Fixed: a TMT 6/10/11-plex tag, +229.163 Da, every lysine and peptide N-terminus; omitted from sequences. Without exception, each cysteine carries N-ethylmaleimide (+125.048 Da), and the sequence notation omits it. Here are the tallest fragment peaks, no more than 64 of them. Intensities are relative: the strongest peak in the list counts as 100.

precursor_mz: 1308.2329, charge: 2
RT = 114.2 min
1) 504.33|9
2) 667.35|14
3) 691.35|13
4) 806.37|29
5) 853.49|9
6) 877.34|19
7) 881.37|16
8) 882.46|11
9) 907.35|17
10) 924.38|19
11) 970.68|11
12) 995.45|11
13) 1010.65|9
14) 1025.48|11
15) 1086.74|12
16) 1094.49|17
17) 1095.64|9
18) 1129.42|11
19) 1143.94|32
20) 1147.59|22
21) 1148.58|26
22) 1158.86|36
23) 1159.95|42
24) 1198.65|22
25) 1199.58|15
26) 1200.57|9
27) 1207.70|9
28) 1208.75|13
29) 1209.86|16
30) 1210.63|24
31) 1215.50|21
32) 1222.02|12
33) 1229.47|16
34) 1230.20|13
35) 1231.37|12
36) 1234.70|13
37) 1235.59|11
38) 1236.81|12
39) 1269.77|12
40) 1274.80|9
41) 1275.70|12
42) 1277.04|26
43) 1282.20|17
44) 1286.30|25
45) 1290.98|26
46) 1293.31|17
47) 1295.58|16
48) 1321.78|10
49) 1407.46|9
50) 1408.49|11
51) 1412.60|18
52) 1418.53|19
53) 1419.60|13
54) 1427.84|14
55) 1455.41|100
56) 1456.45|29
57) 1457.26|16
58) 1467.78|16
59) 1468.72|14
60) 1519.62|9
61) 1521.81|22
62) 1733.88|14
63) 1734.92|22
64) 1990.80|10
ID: VNPCIGGVILFHETLYEK - 0.65; alternatively VNPCIGGVILFHETLYQK with an M+1 precursor - 0.20
Another sequence also explains some of the peaks.
Observed mass: 2614.451 Da
Fragment annotation under the best match: 1148.58 [y7]; 1295.58 [y8]; 1408.49 [y9]; 1521.81 [y10]; 1734.92 [y13]; 1143.94 [y17^2]; 881.37 [b5]; 995.45 [b7]; 1094.49 [b8]; 1207.70 [b9]; 1467.78 [b11]; 1733.88 [b13]; 853.49 [a5]; 1095.64 [b8 13C]; 1468.72 [b11 13C]

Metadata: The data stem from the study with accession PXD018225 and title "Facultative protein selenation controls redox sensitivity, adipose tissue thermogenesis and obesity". Organism: Mus musculus. Protease for the digest: trypsin. The fragmentation method was CID, and the measurements were made on LTQ Orbitrap Velos. MS2 resolution: low (0.5 m/z tolerance).